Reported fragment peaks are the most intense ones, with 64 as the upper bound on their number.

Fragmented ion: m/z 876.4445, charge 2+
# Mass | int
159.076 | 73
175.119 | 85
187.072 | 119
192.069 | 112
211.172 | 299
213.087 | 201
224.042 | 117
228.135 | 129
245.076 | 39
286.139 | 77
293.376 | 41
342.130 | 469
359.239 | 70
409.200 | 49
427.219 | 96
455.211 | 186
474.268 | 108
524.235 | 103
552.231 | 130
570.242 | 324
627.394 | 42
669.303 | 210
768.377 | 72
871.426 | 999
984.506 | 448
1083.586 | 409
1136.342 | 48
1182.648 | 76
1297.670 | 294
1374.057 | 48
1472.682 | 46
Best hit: PDEIDVVIPANDDAIR
ID confidence: confident
Mods: none; Formula: C75H122N20O28; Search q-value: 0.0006; Species: Bacillus subtilis; Neutral mass: 1750.874 Da; Cleavage: one end was not made by the enzyme; Stretches of unproven order: P1-D2, P9-D12, A14-I15
Assigned peaks: 159.076 is internal DA-CO | 175.119 is y1 | 187.072 is internal DA | 213.087 is b2 | 245.076 is internal DE | 342.130 is b3 | 359.239 is y3 | 427.219 is y8-H2O^2+ | 455.211 is b4 | 474.268 is y4 | 552.231 is b5-H2O | 570.242 is b5 | 669.303 is b6 | 768.377 is b7 | 871.426 is y8 | 984.506 is y9 | 1083.586 is y10 | 1182.648 is y11 | 1297.670 is y12

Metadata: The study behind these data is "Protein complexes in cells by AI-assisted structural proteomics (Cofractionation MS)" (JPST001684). The sample comes from Bacillus subtilis subsp. subtilis str. 168. Sample details: strain: 168. The digest was prepared with trypsin. The mass spectrometer used for acquisition was Q Exactive.